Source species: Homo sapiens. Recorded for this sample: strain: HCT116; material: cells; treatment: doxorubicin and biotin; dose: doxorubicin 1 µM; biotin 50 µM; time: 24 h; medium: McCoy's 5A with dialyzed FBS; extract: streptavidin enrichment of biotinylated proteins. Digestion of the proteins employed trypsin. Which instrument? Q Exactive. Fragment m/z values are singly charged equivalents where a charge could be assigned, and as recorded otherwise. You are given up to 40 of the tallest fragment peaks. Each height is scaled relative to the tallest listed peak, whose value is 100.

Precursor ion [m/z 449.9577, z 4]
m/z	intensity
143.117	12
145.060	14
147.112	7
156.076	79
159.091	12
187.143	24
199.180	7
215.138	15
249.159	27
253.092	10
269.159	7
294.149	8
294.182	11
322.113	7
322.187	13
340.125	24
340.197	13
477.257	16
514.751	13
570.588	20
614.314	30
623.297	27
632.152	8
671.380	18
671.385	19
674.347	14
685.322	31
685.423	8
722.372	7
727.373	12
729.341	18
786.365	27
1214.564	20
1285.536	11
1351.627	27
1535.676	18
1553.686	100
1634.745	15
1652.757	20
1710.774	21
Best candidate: SGVSDHWALDDHHALH [0.99]
Mods: none | Chemical formula: C78H109N25O25 | Error: -0.5 ppm | Backbone bonds with an ion: 12 of 15 | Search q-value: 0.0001 | Species: Homo sapiens | Neutral mass: 1795.802 Da | Stretches of unproven order: S4-D5, A8-D10
Annotated peaks: 156.08 -> y1 +H, 269.16 -> y2 +L, 340.20 -> y3 +A, 477.26 -> y4 +H, 614.31 -> y5 +H, 729.34 -> y6 +D, 514.75 -> y9^2 +ALD, 1214.56 -> y10 +W, 1351.63 -> y11 +H, 1553.69 -> y13 +SD, 1652.76 -> y14 +V, 570.59 -> y15^3 +G, 145.06 -> b2 +SG, 322.19 -> y3-H2O, 1535.68 -> y13-H2O, 1634.75 -> y14-H2O, 253.09 -> internal DH, 322.11 -> internal SDH-H2O, 340.13 -> internal SDH, 159.09 -> immonium W